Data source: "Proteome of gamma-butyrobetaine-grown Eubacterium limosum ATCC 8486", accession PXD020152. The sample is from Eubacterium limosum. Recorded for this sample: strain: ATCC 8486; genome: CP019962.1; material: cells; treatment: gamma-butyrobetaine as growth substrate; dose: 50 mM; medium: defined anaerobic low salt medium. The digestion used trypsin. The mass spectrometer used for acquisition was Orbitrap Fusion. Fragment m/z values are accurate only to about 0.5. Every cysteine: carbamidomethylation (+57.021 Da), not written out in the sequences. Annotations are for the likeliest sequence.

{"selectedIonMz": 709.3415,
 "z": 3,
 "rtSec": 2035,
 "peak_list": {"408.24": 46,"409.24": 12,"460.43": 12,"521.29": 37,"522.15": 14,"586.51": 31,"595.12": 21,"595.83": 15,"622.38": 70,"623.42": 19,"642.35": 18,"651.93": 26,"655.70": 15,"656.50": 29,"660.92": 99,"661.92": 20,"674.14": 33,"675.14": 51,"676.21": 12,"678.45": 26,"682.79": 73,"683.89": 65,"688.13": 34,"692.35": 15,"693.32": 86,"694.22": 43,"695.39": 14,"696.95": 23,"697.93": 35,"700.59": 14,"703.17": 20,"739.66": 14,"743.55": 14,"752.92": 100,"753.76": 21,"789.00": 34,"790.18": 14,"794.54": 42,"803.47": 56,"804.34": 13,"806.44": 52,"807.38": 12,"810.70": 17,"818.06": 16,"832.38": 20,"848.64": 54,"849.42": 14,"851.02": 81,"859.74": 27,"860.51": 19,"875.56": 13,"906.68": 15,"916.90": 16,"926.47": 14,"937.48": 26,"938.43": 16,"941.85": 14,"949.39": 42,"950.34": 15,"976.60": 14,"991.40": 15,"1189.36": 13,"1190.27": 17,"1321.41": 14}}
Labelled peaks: y3 at 408.24, y4 at 521.29, y5 at 622.38, y6 at 693.32, y7 at 806.44, y8 at 937.48, b11 at 1189.36, b11²⁺ at 595.12, b12²⁺ at 660.92, b14²⁺ at 752.92, b15²⁺ at 803.47, b16²⁺ at 859.74, b17²⁺ at 916.90, b12-H2O²⁺ at 651.93, b16-H2O²⁺ at 851.02, a8 or y15-H2O²⁺ at 832.38, y3 isotope at 409.24, y4 isotope at 522.15, y5 isotope at 623.42, y6 isotope at 694.22, y7 isotope at 807.38, y8 isotope at 938.43
Hits:
1) DDVDGDRSDTIMIATLNFK | good, 90%
Chemical formula: C89H144N24O34S | Calculated mass: 2124.9997 Da | Error: +1.4 ppm | Order not shown by the fragments: D1-I11, F18-K19